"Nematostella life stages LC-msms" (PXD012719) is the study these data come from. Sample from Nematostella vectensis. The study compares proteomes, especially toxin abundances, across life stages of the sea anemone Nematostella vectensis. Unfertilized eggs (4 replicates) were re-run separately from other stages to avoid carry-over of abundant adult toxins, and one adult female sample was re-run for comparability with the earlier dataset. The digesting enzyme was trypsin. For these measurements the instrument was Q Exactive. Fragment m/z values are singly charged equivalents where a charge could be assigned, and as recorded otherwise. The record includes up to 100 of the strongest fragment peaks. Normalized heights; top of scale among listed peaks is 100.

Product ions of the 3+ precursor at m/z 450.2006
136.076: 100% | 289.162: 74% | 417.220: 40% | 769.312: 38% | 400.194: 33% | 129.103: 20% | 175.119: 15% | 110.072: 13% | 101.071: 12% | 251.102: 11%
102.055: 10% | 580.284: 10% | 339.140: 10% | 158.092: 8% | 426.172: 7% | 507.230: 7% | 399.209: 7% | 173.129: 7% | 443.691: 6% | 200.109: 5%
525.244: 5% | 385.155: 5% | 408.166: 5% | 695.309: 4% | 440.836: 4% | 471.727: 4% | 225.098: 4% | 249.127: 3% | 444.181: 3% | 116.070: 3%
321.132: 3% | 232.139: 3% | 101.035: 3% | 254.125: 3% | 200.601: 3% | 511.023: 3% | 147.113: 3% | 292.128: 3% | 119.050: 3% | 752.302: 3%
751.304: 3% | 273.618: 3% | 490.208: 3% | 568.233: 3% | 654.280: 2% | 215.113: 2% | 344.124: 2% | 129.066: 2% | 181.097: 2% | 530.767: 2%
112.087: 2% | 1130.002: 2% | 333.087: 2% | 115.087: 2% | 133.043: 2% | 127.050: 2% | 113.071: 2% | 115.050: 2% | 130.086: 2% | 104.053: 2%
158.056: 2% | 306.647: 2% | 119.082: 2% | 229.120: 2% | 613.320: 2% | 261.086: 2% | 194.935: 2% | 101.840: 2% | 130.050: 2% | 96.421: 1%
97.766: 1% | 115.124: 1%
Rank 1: NSHSVEDYQGGR, probability 99%
Modifications: none
Molecular formula: C54H81N19O22
Precursor error: -0.3 ppm
Matched intensity: 76%
Bond coverage: 9 of 11
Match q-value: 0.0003
Protein: protein disulfide-isomerase (NEMVEDRAFT_v1g117546, A7SGL1)
Position in protein: 233-244
Organism: Nematostella vectensis
Precursor neutral mass: 1347.580 Da
Interpreted peaks: 175.119 y1; 232.139 y2; 289.162 y3; 417.220 y4; 580.284 y5; 695.309 y6; 339.140 b3; 426.172 b4; 525.244 b5; 654.280 b6; 769.312 b7; 385.155 b7^2; 158.092 y1-NH3; 215.113 y2-NH3; 399.209 y4-H2O; 400.194 y4-NH3; 200.601 y4-NH3^2; 321.132 b3-H2O; 408.166 b4-H2O; 507.230 b5-H2O; 751.304 b7-H2O; 115.050 internal GG; 225.098 internal SH; 229.120 internal VE; 292.128 internal YQ; 101.071 Imm-Q; 102.055 Imm-E; 110.072 Imm-H; 112.087 Imm-R-NH3; 136.076 Imm-Y